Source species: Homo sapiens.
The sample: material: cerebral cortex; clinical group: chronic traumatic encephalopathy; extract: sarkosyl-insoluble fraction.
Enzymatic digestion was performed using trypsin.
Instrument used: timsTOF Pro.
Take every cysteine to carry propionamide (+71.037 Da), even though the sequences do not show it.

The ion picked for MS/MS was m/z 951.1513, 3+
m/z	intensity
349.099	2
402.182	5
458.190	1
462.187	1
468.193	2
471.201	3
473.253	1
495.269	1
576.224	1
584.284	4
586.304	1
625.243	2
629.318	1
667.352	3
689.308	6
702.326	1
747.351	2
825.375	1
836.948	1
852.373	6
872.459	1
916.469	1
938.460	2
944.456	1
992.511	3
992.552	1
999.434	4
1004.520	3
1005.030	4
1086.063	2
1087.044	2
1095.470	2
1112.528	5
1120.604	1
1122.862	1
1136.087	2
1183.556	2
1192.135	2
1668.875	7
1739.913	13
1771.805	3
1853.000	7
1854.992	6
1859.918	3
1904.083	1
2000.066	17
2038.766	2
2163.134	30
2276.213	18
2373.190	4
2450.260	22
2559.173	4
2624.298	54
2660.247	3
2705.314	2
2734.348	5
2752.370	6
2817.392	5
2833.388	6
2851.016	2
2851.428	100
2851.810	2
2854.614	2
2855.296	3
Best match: VQCCLYFIAPSGHGLKPLDIEFMK
Assignment confidence: very high, 99%
Theoretical neutral mass: 2850.4271 Da | Precursor mass error: +1.7 ppm | Cleavages seen: 13 of 23 | Taxon: Homo sapiens | Observed mass: 2850.432 Da | Order not fixed by the main ion series: P10-L15, P17-D19, I20-M23
Fragment assignments:
* 2851.428 = p
* 2624.298 = y22
* 2163.134 = y19
* 2450.260 = y21
* 2276.213 = y20
* 2000.066 = y18
* 1739.913 = y16
* 1853.000 = y17
* 1668.875 = y15
* 2752.370 = y23
* 852.373 = b6
* 689.308 = b5
* 402.182 = b3
* 1112.528 = b8
* 2734.348 = y23-H2O
* 999.434 = b7
* 667.352 = y5
* 1859.918 = b16
* 992.511 = y8
* 349.099 = int CC
* 2705.314 = b23
* 1183.556 = b9
* 625.243 = int CCLY
* 576.224 = b4
* 462.187 = int CCL
* 1120.604 = y9